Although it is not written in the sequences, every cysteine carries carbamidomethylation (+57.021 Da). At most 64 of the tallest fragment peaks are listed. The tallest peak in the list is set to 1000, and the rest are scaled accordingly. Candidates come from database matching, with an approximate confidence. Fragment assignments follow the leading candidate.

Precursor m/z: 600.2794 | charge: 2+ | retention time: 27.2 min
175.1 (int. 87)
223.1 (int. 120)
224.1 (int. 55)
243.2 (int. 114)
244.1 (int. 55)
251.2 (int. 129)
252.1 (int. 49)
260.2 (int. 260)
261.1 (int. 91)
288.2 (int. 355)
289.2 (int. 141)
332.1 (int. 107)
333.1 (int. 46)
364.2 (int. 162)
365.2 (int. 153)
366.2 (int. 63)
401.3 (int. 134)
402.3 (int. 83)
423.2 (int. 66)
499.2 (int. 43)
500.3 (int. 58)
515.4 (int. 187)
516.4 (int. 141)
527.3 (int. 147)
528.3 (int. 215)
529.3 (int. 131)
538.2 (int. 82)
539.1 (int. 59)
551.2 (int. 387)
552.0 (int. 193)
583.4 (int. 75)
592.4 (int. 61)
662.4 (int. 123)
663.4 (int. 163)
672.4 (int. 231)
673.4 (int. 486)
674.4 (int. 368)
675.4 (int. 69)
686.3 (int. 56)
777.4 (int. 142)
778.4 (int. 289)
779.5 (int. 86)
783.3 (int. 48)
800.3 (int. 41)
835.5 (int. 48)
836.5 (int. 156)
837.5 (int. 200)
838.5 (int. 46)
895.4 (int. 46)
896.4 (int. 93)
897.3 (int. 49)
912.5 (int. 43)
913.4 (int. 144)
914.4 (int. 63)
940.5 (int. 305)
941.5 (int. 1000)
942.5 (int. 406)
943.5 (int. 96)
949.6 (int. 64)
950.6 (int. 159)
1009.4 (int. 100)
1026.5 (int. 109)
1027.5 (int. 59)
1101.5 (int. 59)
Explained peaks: 175.1 is y1; 288.2 is y2; 401.3 is y3; 515.4 is y4; 662.4 is y5; 777.4 is y6; 940.5 is y7; 551.2 is y8^2; 260.2 is b2; 423.2 is b3; 538.2 is b4; 912.5 is b7; 895.4 is b7-17
Interpretation: VCM(+31.99)DFNIIR
Assignment confidence: fairly confident
Mods: dioxidation on M3
Precursor mass error: -2.7 ppm
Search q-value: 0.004

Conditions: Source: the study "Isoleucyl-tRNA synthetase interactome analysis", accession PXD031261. The sample was obtained from Homo sapiens. The sample: strain: HEK293T; material: cells; extract: anti-Flag affinity purification eluate, in-gel tryptic digest. The protein sample was treated with trypsin for digestion. The peptide ions were fragmented by CID; the mass spectrometer was Orbitrap Fusion Lumos. The fragment scans are low resolution (about ±0.5 m/z).